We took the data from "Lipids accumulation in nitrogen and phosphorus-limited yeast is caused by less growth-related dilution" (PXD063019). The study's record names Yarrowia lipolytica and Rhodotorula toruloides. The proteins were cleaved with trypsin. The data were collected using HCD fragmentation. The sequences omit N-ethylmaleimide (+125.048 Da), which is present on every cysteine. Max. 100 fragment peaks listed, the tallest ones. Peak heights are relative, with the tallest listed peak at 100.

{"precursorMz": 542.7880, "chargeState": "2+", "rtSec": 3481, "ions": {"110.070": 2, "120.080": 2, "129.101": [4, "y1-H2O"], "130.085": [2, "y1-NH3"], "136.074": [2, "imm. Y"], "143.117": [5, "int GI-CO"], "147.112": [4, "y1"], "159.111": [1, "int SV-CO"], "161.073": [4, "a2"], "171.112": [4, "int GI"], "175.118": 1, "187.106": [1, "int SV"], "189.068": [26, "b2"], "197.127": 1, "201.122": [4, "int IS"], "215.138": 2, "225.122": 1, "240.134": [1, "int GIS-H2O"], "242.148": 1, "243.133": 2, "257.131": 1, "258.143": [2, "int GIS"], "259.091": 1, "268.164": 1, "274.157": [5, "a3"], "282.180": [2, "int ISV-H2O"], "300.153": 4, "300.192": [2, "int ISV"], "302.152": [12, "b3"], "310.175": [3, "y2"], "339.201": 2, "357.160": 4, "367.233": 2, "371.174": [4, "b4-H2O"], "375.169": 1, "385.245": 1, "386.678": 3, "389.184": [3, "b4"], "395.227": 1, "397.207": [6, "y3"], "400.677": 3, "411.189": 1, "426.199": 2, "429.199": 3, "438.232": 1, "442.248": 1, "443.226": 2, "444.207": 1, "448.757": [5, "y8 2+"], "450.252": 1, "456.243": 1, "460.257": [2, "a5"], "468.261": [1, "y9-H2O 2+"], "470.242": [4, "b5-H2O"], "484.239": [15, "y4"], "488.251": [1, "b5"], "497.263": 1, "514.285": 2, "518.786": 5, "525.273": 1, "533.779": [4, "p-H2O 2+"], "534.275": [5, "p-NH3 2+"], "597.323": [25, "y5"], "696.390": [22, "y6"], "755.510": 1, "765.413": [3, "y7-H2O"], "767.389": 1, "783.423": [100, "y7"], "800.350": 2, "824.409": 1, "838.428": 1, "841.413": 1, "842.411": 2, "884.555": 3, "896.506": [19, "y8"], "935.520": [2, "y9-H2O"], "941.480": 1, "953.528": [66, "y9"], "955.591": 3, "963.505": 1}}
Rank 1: MGISVLSSYK 99%
Molecular formula: C48H81N11O15S | Error: -1.8 ppm | Matched intensity: 82% | Bond coverage: 9 of 9 | Observed mass: 1083.561 Da | Order not fixed by the main ion series: none